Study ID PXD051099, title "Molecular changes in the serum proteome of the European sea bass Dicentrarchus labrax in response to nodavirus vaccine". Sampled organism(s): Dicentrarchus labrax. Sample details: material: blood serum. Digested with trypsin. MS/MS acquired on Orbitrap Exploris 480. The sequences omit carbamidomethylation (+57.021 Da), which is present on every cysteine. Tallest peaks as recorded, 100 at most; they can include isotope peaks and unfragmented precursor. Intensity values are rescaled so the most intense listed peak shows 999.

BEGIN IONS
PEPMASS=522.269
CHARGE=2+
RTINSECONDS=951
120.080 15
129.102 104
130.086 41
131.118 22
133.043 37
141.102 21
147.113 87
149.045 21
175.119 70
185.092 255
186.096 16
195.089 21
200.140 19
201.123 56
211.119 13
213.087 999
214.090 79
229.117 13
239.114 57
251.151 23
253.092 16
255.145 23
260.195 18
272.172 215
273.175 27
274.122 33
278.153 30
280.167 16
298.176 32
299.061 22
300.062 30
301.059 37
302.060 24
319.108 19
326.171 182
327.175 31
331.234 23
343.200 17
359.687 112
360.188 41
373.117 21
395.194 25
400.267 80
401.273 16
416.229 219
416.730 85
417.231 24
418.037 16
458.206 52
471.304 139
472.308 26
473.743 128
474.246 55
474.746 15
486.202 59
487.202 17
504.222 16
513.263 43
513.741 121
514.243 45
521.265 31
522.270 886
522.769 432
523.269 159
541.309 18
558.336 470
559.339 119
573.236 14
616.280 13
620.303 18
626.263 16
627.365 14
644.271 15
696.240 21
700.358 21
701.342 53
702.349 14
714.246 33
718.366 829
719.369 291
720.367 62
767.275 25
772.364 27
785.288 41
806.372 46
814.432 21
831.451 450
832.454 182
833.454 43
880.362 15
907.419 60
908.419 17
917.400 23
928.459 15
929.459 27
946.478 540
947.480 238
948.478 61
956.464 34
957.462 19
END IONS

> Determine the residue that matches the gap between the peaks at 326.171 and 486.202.
With a residue mass of 160.031, cysteine (C) with carbamidomethylation matches the gap of 160.031.

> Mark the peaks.
133.043  imm C(cam)
175.119  y1
185.092  a2
186.096  a2 isotope
200.140  internal-AK
201.123  internal-DI-CO
213.087  b2
214.090  b2 isotope
229.117  internal-DI
255.145  y2-NH3
272.172  y2
273.175  y2 isotope
274.122  internal-IC
298.176  a3
319.108  internal-CSA
326.171  b3
327.175  b3 isotope
359.687  y6++
360.188  y6++ isotope
400.267  y3
401.273  y3 isotope
416.229  y7++
416.730  y7++ isotope
417.231  y7++ 2nd isotope
458.206  a4
471.304  y4
472.308  y4 isotope
473.743  y8++
474.246  y8++ isotope
474.746  y8++ 2nd isotope
486.202  b4
487.202  b4 isotope
513.263  parent-H2O++
522.270  parent++
522.769  parent++ isotope
523.269  parent++ 2nd isotope
541.309  y5-NH3
558.336  y5
559.339  y5 isotope
573.236  b5
616.280  a6
626.263  b6-H2O
644.271  b6
700.358  y6-H2O
701.342  y6-NH3
702.349  y6-NH3 isotope
718.366  y6
719.369  y6 isotope
720.367  y6 2nd isotope
772.364  b7
814.432  y7-NH3
831.451  y7
832.454  y7 isotope
833.454  y7 2nd isotope
928.459  y8-H2O
929.459  y8-NH3
946.478  y8
947.480  y8 isotope
948.478  y8 2nd isotope

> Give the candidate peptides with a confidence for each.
{"PDICSAKPR": "99%"}

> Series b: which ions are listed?
b2, b3, b4, b5, b6 and b7.

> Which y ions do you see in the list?
y1, y2, y3, y4, y5, y6, y7 and y8.